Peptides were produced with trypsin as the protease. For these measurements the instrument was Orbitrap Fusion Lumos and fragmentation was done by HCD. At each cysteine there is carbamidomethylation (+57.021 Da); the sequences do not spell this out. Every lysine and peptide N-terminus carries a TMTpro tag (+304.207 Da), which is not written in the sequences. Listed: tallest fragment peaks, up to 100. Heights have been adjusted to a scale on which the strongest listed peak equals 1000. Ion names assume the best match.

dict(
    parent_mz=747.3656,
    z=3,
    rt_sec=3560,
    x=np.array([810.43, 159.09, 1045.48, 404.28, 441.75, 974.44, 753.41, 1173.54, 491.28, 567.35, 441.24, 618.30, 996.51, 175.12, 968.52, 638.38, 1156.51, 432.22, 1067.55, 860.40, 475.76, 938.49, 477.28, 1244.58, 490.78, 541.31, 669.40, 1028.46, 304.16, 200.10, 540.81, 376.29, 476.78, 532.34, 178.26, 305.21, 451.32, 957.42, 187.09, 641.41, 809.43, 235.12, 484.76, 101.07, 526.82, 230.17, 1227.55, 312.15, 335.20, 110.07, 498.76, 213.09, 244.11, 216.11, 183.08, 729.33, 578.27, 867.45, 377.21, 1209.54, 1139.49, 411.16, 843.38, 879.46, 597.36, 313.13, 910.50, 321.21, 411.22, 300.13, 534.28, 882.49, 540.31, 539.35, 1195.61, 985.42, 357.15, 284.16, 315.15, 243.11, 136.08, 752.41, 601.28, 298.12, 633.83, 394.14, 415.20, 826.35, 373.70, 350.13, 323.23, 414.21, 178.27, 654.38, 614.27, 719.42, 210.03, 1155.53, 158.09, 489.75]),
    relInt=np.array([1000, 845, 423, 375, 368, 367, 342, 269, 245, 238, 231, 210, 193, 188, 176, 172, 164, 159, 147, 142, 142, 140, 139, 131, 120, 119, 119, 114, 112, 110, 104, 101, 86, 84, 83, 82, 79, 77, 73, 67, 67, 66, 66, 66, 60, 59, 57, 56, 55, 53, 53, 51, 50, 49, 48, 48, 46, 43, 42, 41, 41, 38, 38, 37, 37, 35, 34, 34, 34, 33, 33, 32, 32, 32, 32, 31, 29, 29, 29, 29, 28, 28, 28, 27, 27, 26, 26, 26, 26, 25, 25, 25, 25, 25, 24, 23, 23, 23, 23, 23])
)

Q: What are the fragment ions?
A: y1 +R = 175.12, y2 +E = 304.16, y3 +Q = 432.22, y4 +W = 618.30, y6 +NQ = 860.40, y7 +N = 974.44, y8 +A = 1045.48, y9 +Q = 1173.54, y10 +A = 1244.58, b1 +V = 404.28, b2 +Y = 567.35, b3 +A = 638.38, b4 +D = 753.41, b5 +G = 810.43, b6 +W = 996.51, b7 +A = 1067.55, b8 +Q = 1195.61, y1-NH3 = 158.09, y3-H2O = 414.21, y3-NH3 = 415.20, y4-NH3 = 601.28, y5-NH3 = 729.33, y6-NH3 = 843.38, y7-NH3 = 957.42, y8-NH3 = 1028.46, y9-H2O = 1155.53, y9-NH3 = 1156.51, y9-H2O^2+ = 578.27, y10-NH3 = 1227.55, a1 = 376.29, a2 = 539.35, a6 = 968.52, AQ internal = 200.10, GW-CO internal = 216.11, NQ internal = 243.11, GW internal = 244.11, ANN internal = 300.13, QW internal = 315.15, YAD internal = 350.13, NNQ internal = 357.15, Q immonium = 101.07, Y immonium = 136.08, W immonium = 159.09, intact tag = 305.21

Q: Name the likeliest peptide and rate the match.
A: VYADGWAQANNQWQER (near certain, 99%)

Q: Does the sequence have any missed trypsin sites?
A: It has none.